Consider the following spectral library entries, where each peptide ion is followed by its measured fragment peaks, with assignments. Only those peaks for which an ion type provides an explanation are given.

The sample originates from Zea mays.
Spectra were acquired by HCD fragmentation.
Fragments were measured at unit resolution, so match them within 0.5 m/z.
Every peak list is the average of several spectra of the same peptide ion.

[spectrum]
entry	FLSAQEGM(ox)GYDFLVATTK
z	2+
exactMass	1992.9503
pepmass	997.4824
mass | Rel. Int. | annotation
----- | ----- | -----
136.0 | 27 | Y immonium
147.2 | 35 | y1
230.2 | 25 | y2-H2O
233.2 | 82 | a2
248.2 | 43 | y2
261.2 | 51 | b2
330.2 | 47 | b3-H2O
348.3 | 28 | b3
349.2 | 51 | y3
401.3 | 25 | b4-H2O
402.3 | 30 | y4-H2O or b4-NH3
420.3 | 100 | y4
421.3 | 26 | y4+i
502.3 | 23 | y5-NH3
519.4 | 77 | y5
632.5 | 38 | y6
779.6 | 86 | y7
780.4 | 31 | y7+i
894.6 | 45 | y8
1057.6 | 28 | y9
1114.7 | 86 | y10
1115.6 | 31 | y10+i
1318.8 | 83 | y12
1319.7 | 36 | y12+i
1447.7 | 39 | y13
1448.8 | 27 | y13+i
Estimated probability: 99%

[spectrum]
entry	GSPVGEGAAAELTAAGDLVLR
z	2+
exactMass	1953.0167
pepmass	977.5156
mass | Rel. Int. | annotation
----- | ----- | -----
175.1 | 29 | y1
341.2 | 22 | b4
500.4 | 42 | y4
637.4 | 20 | b8-H2O
672.5 | 35 | y6
708.5 | 24 | b9-H2O
743.6 | 54 | y7
779.5 | 25 | b10-H2O
814.5 | 52 | y8
815.6 | 24 | y8+i
905.8 | 43 | y19²⁺
915.6 | 67 | y9
916.6 | 27 | y9+i
1028.7 | 77 | y10
1029.7 | 21 | y10+i
1157.7 | 76 | y11
1158.8 | 28 | y11+i
1228.7 | 98 | y12
1229.8 | 43 | y12+i
1299.8 | 100 | y13
1300.8 | 28 | y13+i
1370.9 | 29 | y14
1427.9 | 73 | y15
1428.9 | 33 | y15+i
1613.9 | 46 | y17
1615.0 | 22 | y17+i
Estimated probability: 99%